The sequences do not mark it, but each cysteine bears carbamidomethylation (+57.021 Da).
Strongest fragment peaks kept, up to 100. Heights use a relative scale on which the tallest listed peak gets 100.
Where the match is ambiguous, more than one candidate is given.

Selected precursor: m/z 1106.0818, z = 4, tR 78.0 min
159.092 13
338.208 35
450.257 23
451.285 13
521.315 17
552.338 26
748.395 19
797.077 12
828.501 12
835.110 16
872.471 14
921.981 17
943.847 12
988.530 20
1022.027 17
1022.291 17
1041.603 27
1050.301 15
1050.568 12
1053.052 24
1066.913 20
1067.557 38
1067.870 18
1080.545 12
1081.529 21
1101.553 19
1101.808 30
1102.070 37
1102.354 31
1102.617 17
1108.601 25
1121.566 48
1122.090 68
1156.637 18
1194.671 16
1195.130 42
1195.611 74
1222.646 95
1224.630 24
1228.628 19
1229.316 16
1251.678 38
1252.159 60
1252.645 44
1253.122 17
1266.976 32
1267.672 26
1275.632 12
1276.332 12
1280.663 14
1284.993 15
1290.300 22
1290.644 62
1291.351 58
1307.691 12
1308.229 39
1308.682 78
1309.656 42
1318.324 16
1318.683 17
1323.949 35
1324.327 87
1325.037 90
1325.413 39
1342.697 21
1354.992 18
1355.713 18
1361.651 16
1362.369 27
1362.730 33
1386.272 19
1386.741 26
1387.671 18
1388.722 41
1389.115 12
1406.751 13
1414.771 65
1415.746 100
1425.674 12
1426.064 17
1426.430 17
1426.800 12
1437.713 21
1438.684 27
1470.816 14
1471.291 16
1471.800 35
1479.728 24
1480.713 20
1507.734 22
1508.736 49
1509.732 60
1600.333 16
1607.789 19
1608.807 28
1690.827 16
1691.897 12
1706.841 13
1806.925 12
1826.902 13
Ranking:
#1 [-17.0265]-QLLLTADDRVNPCIGGVILFHETLYEKADDGRPFPQVIK | 99%
Molecular formula: C200H314N52O59S; Theoretical neutral mass: 4420.2889 Da; Explained intensity: 36%; Protein: Fructose-bisphosphate aldolase (Aldoart1, A6ZI46); Neutral mass: 4420.298 Da; Order not shown by the fragments: Q1-L3, D8-V10, P12-C13, H21-E26, A28-D29, G31-R32, P33-Q36, V37-K39
What each peak is: 1222.65 b11; 1324.33 y35^3; 1308.68 y22^2; 1195.61 y20^2; 1122.09 y19^2; 1290.64 y34^3; 1252.16 y21^2; 338.21 b3; 1471.80 y26^2; 1266.98 y33^3; 1101.81 precursor-NH3^4; 1041.60 y9; 1386.74 y24^2; 552.34 b5; 1108.60 b10; 1479.73 b13; 1342.70 y12; 1228.63 y32^3; 748.40 y19^3; 1156.64 y10; 1354.99 b36^3; 521.32 y9^2; 1690.83 b30^2; 1600.33 y28^2; 835.11 y21^3; 1470.82 y13; 1406.75 y25-NH3^2; 451.29 b4; 1706.84 b16; 943.85 y25^3; 828.50 y7

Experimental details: The sample material stems from Mus musculus. Experimental condition: material: tibialis anterior muscle (pooled); extract: diGly (K-ε-GG) ubiquitin remnant peptide enrichment. Enzymatic digestion was performed using trypsin. Acquisition: HCD on Orbitrap Fusion Lumos.